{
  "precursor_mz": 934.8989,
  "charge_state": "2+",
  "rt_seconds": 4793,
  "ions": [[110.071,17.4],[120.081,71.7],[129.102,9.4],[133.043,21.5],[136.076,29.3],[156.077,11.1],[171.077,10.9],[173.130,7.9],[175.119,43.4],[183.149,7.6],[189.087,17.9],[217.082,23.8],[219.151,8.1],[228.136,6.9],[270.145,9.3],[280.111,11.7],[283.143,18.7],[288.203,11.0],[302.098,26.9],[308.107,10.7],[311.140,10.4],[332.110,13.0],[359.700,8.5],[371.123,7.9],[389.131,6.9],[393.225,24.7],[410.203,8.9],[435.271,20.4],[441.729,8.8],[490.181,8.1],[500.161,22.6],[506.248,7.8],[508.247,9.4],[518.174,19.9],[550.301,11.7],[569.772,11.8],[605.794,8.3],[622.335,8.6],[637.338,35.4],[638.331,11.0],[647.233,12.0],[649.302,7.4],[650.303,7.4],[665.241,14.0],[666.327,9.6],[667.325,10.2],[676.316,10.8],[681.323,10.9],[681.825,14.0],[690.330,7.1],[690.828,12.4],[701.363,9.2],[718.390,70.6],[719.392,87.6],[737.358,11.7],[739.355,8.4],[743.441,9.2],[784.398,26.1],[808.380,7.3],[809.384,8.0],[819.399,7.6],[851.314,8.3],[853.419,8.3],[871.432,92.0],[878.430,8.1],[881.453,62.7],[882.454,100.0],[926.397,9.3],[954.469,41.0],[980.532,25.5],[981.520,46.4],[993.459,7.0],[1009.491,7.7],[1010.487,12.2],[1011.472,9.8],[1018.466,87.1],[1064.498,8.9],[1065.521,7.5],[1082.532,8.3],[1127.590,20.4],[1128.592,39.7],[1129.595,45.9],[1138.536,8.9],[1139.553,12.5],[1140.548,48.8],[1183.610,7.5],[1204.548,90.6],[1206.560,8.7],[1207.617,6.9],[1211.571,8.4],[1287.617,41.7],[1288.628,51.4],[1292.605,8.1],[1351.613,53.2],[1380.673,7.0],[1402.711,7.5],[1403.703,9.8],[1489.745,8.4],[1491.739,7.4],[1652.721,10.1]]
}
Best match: SEDGEFWM(ox)SFSDFLR
Assignment confidence: very likely
Elemental formula: C84H113N19O28S
Cleavages seen: 13 of 14
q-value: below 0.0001
Neutral mass: 1867.783 Da
Annotation:
* 120.08 = imm(F)
* 175.12 = y1
* 189.09 = a2
* 217.08 = b2
* 288.20 = y2
* 302.10 = int EDG
* 332.11 = b3
* 371.12 = b4-H2O
* 389.13 = b4
* 435.27 = y3
* 490.18 = a5
* 500.16 = b5-H2O
* 518.17 = b5
* 550.30 = y4
* 637.34 = y5
* 647.23 = b6-H2O
* 665.24 = b6
* 676.32 = y10^2
* 784.40 = y6
* 851.31 = b7
* 853.42 = y7-H2O
* 871.43 = y7
* 954.47 = y8-CH4SO
* 1018.47 = y8
* 1140.55 = y9-CH4SO
* 1204.55 = y9
* 1287.62 = y10-CH4SO
* 1288.63 = y10-CH4SO 13C
* 1351.61 = y10
* 1652.72 = y13

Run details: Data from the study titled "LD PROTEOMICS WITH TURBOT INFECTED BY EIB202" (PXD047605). Sampled organism(s): Scophthalmus maximus. Protein digestion was performed with trypsin. Precursors were fragmented using HCD; instrument: Q Exactive HF.